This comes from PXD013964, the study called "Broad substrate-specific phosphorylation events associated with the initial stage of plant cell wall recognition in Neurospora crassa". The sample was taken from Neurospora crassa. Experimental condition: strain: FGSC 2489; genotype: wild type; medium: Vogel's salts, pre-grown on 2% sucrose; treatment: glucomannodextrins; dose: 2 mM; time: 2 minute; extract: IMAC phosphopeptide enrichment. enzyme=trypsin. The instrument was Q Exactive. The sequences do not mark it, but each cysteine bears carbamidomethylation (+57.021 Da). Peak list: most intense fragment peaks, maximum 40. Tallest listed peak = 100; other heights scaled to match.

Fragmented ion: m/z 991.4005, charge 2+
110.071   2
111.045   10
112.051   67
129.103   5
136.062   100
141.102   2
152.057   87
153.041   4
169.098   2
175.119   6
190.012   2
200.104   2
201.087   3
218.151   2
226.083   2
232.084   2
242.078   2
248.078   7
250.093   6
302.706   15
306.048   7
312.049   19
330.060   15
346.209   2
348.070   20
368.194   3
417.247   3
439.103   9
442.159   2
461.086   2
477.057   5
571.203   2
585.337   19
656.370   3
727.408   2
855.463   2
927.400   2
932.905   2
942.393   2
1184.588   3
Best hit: AES[Phospho]GDEEAEEGAAAPAAGAAK
ID confidence: good, 90%
Chemical formula: C76H121N22O38P | Calculated mass: 1980.7950 Da | Error: -4.3 ppm | Intensity explained: 11% | Cleavages seen: 9 of 20 | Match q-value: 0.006 | Taxon: Neurospora crassa | Cleavage: one end was not made by the enzyme
Interpreted peaks: y7 (585.337); y1-H2O (129.103); y5 (417.247); y8 (656.370); b2 (201.087); y14 (1184.588); y9 (727.408); b5-H3PO4 (442.159); y2 (218.151); y4 (346.209); b6-H3PO4 (571.203); y11 (855.463)